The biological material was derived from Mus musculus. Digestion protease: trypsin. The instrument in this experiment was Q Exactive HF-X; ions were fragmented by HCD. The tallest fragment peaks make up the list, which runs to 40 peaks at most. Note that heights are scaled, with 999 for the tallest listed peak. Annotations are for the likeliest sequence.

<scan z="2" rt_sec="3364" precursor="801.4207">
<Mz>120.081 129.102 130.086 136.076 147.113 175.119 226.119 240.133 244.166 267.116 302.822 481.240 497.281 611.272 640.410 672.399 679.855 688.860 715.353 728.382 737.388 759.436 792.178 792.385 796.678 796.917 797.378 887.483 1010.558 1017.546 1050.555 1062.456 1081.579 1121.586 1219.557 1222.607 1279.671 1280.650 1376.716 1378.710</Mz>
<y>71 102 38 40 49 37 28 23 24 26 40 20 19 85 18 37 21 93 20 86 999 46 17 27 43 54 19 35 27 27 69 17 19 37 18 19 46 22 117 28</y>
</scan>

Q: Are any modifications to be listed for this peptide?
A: No, none to report.

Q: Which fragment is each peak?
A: 136.08: imm. Y | 175.12: y_1+ | 226.12: b_3+ | 481.24: b_6+ | 672.40: y_6+ | 679.86: y_13-H2O++ | 688.86: y_13++ | 728.38: y_14-H2O++ | 737.39: y_14++ | 759.44: y_7+ | 887.48: y_8+ | 1050.56: y_9+ | 1121.59: y_10+ | 1279.67: y_12+ | 1376.72: y_13+

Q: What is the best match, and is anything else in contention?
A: GAPPGTAYQSPLSLSR
Probability correct: 99%

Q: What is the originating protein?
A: 2-oxoglutarate dehydrogenase complex component E1 (Ogdh, Q60597), residues 86 to 101.

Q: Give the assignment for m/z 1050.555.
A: At m/z 1050.555: y_9+, corresponding to the last 9 residues (YQSPLSLSR), charge 1+.

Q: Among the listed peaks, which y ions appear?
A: y1, y6, y7, y8, y9, y10, y12, y13 and y14.

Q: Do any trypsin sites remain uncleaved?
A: There are none.